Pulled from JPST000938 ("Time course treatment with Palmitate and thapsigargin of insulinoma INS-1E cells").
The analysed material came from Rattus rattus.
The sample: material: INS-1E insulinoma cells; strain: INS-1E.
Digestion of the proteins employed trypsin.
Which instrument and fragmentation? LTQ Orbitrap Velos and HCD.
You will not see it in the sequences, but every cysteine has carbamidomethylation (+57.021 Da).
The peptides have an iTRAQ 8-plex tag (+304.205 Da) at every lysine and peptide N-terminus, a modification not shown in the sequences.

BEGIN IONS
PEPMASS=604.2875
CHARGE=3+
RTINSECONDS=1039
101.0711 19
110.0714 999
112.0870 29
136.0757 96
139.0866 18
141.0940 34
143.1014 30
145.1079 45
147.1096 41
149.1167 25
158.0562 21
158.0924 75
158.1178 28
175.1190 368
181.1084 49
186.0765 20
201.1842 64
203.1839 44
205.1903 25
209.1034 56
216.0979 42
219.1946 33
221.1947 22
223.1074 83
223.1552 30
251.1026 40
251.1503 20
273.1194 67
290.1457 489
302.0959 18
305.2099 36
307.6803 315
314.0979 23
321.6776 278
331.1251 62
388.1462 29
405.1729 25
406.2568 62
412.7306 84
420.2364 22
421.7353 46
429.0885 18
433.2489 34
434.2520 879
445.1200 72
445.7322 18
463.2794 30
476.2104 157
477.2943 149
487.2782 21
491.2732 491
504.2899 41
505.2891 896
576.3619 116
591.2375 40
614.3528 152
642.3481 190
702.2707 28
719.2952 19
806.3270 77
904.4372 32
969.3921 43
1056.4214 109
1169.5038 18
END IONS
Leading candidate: EAHISYSQDADDR [99%]
Formula: C68[13C]7H115N22[15N]O29
Calculated monoisotopic mass: 1809.8436 Da
Mass error: -1.6 ppm
Bond coverage: 12 of 12
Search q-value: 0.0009
Measured neutral mass: 1809.841 Da
Order not fixed by the main ion series: none
Fragment ions:
110.0714  imm. H
505.2891  b2
434.2520  b1
290.1457  y2
175.1190  y1
321.6776  b3 2+
642.3481  b3
476.2104  y4
614.3528  a3
477.2943  a2
1056.4214  y9
136.0757  imm. Y
412.7306  b5-H2O 2+
223.1074  internal SY-CO
806.3270  y7
158.0924  y1-NH3
273.1194  y2-NH3
406.2568  a1
331.1251  internal SQD
209.1034  internal AH
181.1084  internal AH-CO
421.7353  b5 2+
969.3921  y8
216.0979  internal SQ
251.1026  internal SY
591.2375  y5
305.2099  cleaved tag
223.1552  internal HI-CO
388.1462  y3-NH3
112.0870  imm. R-NH3
702.2707  y6-NH3
405.1729  y3
487.2782  b2-H2O
251.1503  internal HI
101.0711  imm. Q
719.2952  y6
302.0959  internal DAD
1169.5038  y10